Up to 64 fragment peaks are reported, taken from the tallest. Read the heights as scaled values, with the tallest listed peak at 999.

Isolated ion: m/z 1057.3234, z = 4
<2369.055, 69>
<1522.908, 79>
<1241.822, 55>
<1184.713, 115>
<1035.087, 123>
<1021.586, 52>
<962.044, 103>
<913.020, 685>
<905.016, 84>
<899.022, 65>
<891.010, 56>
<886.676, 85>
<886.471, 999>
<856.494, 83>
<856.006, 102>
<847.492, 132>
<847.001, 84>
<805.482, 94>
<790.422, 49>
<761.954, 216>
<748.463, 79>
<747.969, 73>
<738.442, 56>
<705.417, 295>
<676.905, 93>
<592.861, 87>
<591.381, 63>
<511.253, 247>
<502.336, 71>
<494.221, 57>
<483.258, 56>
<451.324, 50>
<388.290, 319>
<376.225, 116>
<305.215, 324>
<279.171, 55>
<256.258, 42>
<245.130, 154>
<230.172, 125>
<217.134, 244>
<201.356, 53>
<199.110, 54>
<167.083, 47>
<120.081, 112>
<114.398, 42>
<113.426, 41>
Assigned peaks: 279.17 is y2 +FL, 376.23 is y3 +P, 886.47 is y8, 1184.71 is b8, 592.86 is b8^2, 676.91 is b10^2 +PA, 705.42 is b11^2 +G, 1522.91 is b12 +I, 761.95 is b12^2, 805.48 is b13^2 +S, 856.01 is b14^2 +T, 913.02 is b15^2 +N, 1035.09 is b17^2 +PF, 847.00 is b14-18^2, 847.49 is b14-17^2, 199.11 is int. PT, 217.13 is int. PF-28, 245.13 is int. PF, 511.25 is int. PPTTN, 591.38 is int. ASK(tmtpro), 120.08 is immonium F, 305.22 is cleaved tag
Candidate peptides:
#1 (tmtpro)-LGQRPLSQPAGISTNPFMTGSSAFASK(tmtpro)PPTTNPFL, probability 0.90
Mods: a TMTpro tag on the N-terminus and a TMTpro tag on K27
Molecular formula: C178[13C]14H303N45[15N]4O55S
Theoretical neutral mass: 4225.2491 Da
Intensity explained: 71%
Taxon: Mus musculus
Order not shown by the fragments: L1-Q8, P9-A10, P16-F17, M18-K27, P28-N32, F34-L35

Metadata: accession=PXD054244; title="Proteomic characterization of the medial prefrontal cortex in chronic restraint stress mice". The sample was taken from Mus musculus. Conditions of this sample: material: medial prefrontal cortex. The sample was digested using trypsin. Analysis was carried out on Orbitrap Fusion Lumos.